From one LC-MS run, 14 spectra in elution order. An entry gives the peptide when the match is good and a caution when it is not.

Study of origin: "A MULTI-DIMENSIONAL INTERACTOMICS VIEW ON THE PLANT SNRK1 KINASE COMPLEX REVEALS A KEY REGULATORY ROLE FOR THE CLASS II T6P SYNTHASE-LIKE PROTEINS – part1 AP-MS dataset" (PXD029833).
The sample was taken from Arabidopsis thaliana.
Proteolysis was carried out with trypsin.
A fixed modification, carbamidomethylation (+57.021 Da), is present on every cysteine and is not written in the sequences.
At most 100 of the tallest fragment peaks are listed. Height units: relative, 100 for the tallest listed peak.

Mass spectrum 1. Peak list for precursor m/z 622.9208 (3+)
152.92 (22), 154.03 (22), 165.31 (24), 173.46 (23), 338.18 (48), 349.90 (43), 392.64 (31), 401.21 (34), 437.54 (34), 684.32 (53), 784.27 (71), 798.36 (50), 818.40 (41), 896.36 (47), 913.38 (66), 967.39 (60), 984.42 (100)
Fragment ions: y2 +YR 338.18, y5 +SCV 684.32, y6 +N 798.36, y7 +D 913.38, y8 +A 984.42, b6 784.27, b6²⁺ 392.64, y7-NH3 896.36, y8-NH3 967.39
Likeliest peptide: NCDHQEVADNSCVYR
Confidence: 0.90
Could also be: -

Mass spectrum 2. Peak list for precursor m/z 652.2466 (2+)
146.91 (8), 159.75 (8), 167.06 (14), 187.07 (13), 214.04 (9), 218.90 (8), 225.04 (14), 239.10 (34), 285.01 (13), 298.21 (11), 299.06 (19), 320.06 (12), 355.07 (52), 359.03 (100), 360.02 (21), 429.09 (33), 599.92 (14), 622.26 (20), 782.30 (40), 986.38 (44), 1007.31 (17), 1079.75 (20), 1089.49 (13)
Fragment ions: y5 622.26, y6 +C 782.30, y8 +GF 986.38, b2 +GE 187.07
Likeliest peptide: GEMGFCSAECR
Confidence: 0.90
Could also be: -

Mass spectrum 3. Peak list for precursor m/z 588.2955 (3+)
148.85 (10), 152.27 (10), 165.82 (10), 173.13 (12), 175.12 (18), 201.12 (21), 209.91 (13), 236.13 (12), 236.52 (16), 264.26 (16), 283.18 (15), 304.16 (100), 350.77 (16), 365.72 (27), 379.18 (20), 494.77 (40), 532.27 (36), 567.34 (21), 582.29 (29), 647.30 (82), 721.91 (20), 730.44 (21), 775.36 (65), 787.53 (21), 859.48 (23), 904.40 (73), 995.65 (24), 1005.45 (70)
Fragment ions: y1 +R 175.12, y2 +E 304.16, y4 +LD 532.27, y5 +D 647.30, y6 +Q 775.36, y7 +E 904.40, y8 +T 1005.45, b8 859.48, b9²⁺ +E 494.77, y6-H2O²⁺ 379.18, p-H2O³⁺ 582.29
Likeliest peptide: RKAPGTFTEQDLDER
Confidence: 0.99
Could also be: -

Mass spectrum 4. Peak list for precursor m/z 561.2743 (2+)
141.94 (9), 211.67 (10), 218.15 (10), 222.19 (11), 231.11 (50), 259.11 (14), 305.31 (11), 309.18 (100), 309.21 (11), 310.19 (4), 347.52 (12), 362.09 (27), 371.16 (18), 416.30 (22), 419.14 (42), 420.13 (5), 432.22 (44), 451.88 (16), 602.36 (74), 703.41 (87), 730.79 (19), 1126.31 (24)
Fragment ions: y3 +LRK 416.30, y5 +GE 602.36, y6 +T 703.41, y7²⁺ +C 432.22, b2 +[Gln->pyro-Glu]-QF 259.11, b3 +C 419.14, a2 231.11
Likeliest peptide: [Gln->pyro-Glu]-QFCTGELRK
Confidence: 0.98
Could also be: -

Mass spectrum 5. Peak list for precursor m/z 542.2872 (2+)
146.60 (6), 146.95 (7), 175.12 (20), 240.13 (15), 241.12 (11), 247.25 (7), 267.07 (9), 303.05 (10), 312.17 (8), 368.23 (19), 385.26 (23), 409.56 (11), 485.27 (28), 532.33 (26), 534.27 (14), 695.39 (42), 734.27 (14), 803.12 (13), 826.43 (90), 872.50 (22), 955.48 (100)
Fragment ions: y1 +R 175.12, y3 +PI 385.26, y4 +F 532.33, y5 +Y 695.39, y6 +M 826.43, y7 +E 955.48, y3-NH3 368.23, b2-H2O 240.13, b2-NH3 241.12
Likeliest peptide: KEMYFPIR
Confidence: 0.99
Could also be: -

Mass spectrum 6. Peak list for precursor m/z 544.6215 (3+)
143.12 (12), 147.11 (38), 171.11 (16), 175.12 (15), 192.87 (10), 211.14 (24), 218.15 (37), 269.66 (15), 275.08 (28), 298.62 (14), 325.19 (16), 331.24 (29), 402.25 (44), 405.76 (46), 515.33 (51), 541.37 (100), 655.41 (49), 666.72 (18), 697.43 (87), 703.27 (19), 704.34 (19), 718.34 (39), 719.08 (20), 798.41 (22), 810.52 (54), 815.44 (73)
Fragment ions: y1 +K 147.11, y2 +A 218.15, y3 +I 331.24, y5 +PI 541.37, y6 +N 655.41, y7 +C 815.44, b6 718.34, int PI 211.14, int CN 275.08, int NPI 325.19
Likeliest peptide: MKELESVCNPIIAK
Confidence: 0.99
Could also be: -

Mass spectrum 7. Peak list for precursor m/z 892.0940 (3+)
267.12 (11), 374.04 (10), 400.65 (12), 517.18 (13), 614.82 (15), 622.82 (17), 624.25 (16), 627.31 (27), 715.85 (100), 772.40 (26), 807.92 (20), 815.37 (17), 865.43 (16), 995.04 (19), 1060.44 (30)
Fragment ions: y6 627.31, y8 +GM 815.37, y11 +GGM 1060.44, b11²⁺ 622.82, b13²⁺ +AD 715.85, b14²⁺ +L 772.40, b15²⁺ +A 807.92
Likeliest peptide: IERPAPHSQLDADLAGGMGMPDNGPK
Confidence: 0.60
Could also be: -

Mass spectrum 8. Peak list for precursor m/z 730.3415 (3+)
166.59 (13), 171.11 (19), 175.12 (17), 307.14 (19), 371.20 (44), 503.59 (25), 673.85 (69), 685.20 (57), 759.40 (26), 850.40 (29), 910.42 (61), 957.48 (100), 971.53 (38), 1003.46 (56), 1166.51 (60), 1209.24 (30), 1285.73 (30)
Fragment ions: y3 +HSK 371.20, y7 910.42, y13²⁺ 850.40, y15²⁺ +TL 957.48, b6 759.40, b8 +ED 1003.46, b9 +Y 1166.51
Likeliest peptide: DCTLLREDYLECLHHSK
Confidence: 0.90
Could also be: -

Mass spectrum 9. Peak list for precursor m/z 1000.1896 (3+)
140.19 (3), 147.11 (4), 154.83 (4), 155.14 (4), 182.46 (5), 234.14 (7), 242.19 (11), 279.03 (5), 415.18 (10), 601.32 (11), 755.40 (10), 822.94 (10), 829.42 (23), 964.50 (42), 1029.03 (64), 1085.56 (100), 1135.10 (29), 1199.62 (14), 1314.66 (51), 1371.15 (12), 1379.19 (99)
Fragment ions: y1 +K 147.11, y2 +S 234.14, y19²⁺ 964.50, y20²⁺ +E 1029.03, y21²⁺ +I 1085.56, y22²⁺ +V 1135.10, y23²⁺ +E 1199.62, y25²⁺ +ET 1314.66, y26²⁺ +E 1379.19, b2 +IK 242.19, b5 +EET 601.32, b7 +EV 829.42, int EGEV 415.18
Likeliest peptide: IKEETEVIEGEVVEVQIDRPASSGVASK
Confidence: 0.90
Could also be: -

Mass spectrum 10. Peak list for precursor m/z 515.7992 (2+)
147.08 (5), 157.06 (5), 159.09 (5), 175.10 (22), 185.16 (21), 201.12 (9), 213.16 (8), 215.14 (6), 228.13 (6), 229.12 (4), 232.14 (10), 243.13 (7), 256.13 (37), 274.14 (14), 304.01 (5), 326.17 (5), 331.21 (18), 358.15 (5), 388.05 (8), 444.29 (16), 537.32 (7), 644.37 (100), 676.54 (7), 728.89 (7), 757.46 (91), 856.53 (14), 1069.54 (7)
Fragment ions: y2 +GR 232.14, y3 +V 331.21, y4 +L 444.29, y6 +EA 644.37, y7 +L 757.46, y8 +V 856.53, b3 +SSV 274.14, b2-H2O 157.06, b3-H2O 256.13, a2 147.08, int VL-CO 185.16, int VL 213.16, int LE-CO 215.14, int LE 243.13
Likeliest peptide: SSVLEALVGR
Confidence: 0.99
Could also be: -

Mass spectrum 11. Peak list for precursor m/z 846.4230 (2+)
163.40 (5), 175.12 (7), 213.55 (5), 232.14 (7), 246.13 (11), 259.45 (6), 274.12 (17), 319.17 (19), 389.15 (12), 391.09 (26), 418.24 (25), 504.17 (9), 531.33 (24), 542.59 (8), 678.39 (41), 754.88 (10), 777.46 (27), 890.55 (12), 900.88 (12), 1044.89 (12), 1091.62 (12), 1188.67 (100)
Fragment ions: y1 +R 175.12, y2 +G 232.14, y3 +S 319.17, y4 +V 418.24, y5 +I 531.33, y6 +F 678.39, y7 +V 777.46, y8 +L 890.55, y10 +SN 1091.62, y11 +P 1188.67, b2 +LC 274.12, b3 +D 389.15, b4 +D 504.17, a2 246.13, int CDD 391.09
Likeliest peptide: LCDDPSNLVFIVSGR
Confidence: 0.99
Could also be: -

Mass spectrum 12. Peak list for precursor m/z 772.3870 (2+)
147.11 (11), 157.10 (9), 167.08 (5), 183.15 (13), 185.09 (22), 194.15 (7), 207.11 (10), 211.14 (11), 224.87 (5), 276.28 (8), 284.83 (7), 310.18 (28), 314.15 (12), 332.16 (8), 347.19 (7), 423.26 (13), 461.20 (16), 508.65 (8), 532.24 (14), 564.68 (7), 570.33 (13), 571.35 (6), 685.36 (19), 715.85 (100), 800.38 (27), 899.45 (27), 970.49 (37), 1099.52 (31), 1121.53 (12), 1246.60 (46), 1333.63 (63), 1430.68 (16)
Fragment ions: y1 +K 147.11, y2 +Y 310.18, y3 +L 423.26, y4 +F 570.33, y5 +D 685.36, y6 +D 800.38, y7 +V 899.45, y8 +A 970.49, y9 +E 1099.52, y10 +F 1246.60, y11 +S 1333.63, y12 +P 1430.68, y12²⁺ 715.85, b2 +IP 211.14, b10 1121.53, a2 183.15, int PS-CO 157.10, int PS-H2O 167.08, int PS 185.09, int PSFE 461.20, int PSFEA 532.24
Likeliest peptide: IPSFEAVDDFLYK
Confidence: 0.99
Could also be: -

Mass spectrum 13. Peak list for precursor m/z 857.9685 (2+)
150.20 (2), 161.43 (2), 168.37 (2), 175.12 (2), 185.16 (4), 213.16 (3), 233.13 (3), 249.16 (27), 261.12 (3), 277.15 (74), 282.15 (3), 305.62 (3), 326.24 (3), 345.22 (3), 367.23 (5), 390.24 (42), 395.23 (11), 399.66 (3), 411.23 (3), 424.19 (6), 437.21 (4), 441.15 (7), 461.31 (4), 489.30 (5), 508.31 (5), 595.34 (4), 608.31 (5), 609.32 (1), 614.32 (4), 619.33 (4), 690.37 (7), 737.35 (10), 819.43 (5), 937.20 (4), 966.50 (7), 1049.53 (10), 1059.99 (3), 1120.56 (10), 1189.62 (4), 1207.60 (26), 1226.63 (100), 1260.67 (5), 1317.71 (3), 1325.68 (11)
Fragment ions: y5 619.33, y6 +A 690.37, y8 +YL 966.50, y10 +PY 1226.63, y11 +V 1325.68, b2 +YL 277.15, b3 +L 390.24, b4 +V 489.30, a2 249.16, a4 461.31, int LV-CO 185.16, int LV 213.16, int PY-CO 233.13, int PY 261.12, int PYY 424.19, int PYYLA 608.31, int PYYLAE 737.35
Likeliest peptide: YLLVPYYLAELTEK
Confidence: 0.90
Could also be: -

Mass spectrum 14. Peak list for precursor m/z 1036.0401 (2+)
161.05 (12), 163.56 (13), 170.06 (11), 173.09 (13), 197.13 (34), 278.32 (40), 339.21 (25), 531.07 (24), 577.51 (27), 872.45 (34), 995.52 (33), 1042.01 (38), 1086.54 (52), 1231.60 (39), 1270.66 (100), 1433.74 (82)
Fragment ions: y9 1086.54, y11 +AI 1270.66, y12 +Y 1433.74, b2 +VP 197.13, b8 872.45
Likeliest peptide: VPIQEAYAISNSLYDLFK
Confidence: 0.90
Could also be: -